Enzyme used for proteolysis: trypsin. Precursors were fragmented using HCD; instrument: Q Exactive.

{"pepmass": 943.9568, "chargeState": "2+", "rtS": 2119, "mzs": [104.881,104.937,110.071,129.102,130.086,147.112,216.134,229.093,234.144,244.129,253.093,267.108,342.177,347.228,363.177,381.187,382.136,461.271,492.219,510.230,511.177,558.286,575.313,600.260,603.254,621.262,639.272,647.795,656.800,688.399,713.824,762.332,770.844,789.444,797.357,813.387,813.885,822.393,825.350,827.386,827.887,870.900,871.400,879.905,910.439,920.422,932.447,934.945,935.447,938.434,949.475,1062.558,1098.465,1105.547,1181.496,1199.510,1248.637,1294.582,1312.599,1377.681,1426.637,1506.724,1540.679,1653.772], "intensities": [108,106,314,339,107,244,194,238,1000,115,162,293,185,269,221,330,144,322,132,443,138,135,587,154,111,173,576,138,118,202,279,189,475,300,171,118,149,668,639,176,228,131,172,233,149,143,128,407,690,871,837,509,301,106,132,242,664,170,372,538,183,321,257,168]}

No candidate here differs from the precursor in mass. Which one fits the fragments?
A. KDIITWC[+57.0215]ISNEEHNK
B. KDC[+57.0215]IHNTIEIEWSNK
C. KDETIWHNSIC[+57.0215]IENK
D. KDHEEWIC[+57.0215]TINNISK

D fits best. Totals of matched b and y ions: 6 for A, 6 for B, 7 for C and 32 for D.

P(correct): 99%
Ions assigned:
m/z 110.071: imm H
m/z 129.102: y1-H2O
m/z 130.086: y1-NH3
m/z 147.112: y1
m/z 216.134: a2
m/z 229.093: internal NN
m/z 234.144: y2
m/z 244.129: b2
m/z 253.093: internal DH
m/z 267.108: internal HE
m/z 342.177: internal INN
m/z 347.228: y3
m/z 363.177: b3-H2O
m/z 381.187: b3
m/z 382.136: internal DHE
m/z 461.271: y4
m/z 492.219: b4-H2O
m/z 510.230: b4
m/z 511.177: internal DHEE
m/z 558.286: y5-NH3
m/z 575.313: y5
m/z 600.260: b9++
m/z 621.262: b5-H2O
m/z 639.272: b5
m/z 647.795: b10-H2O++
m/z 656.800: b10++
m/z 688.399: y6
m/z 713.824: b11++
m/z 762.332: b12-NH3++
m/z 770.844: b12++
m/z 789.444: y7
m/z 797.357: a6
m/z 813.387: y13-H2O++
m/z 813.885: y13-NH3++
m/z 822.393: y13++
m/z 825.350: b6
m/z 827.386: b13++
m/z 827.887: b13++ iso1
m/z 870.900: b14++
m/z 871.400: y14-NH3++
m/z 879.905: y14++
m/z 910.439: a7
m/z 920.422: b7-H2O
m/z 932.447: y8-NH3
m/z 934.945: precursor-H2O++
m/z 935.447: precursor-NH3++
m/z 938.434: b7
m/z 949.475: y8
m/z 1062.558: y9
m/z 1098.465: b8
m/z 1181.496: b9-H2O
m/z 1199.510: b9
m/z 1248.637: y10
m/z 1294.582: b10-H2O
m/z 1312.599: b10
m/z 1377.681: y11
m/z 1426.637: b11
m/z 1506.724: y12
m/z 1540.679: b12
m/z 1653.772: b13